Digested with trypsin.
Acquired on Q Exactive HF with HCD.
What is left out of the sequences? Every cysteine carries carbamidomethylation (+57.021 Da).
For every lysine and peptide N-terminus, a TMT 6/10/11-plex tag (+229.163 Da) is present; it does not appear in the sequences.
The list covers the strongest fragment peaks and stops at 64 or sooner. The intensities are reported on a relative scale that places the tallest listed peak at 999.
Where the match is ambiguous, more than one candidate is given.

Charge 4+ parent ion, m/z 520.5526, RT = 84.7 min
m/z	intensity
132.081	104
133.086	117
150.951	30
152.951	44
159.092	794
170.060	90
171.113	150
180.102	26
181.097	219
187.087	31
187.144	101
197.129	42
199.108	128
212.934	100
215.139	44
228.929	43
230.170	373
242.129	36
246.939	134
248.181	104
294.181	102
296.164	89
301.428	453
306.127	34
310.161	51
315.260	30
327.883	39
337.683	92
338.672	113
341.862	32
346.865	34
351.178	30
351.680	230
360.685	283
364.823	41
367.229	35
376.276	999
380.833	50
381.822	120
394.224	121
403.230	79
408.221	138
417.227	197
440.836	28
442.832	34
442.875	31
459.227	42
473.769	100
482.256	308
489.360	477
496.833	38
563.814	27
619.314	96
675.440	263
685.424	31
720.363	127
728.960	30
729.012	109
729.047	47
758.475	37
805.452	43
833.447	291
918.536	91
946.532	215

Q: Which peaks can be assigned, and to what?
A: 159.092 = Imm-W | 171.113 = internal PT-CO | 181.097 = internal PT-H2O | 187.144 = internal TL-CO | 197.129 = internal TL-H2O | 199.108 = internal PT | 215.139 = internal TL | 230.170 = whole tag | 310.161 = b3^2 | 351.680 = b4-H2O^2 | 360.685 = b4^2 | 367.229 = b1 | 376.276 = y1 | 403.230 = y4-NH3^2 | 408.221 = b5-H2O^2 | 417.227 = b5^2 | 459.227 = internal PTIM(+15.99) | 473.769 = b6^2 | 482.256 = b2 | 489.360 = y2 | 563.814 = b8-H2O^2 | 619.314 = b3 | 675.440 = y3 | 720.363 = b4 | 758.475 = y4-CH4SO | 805.452 = y4-NH3 | 833.447 = b5 | 918.536 = y5-NH3 | 946.532 = b6

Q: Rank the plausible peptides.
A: HDHTLIPTIM(+15.99)WLK
Est. probability: 99%
Lower-ranked matches: -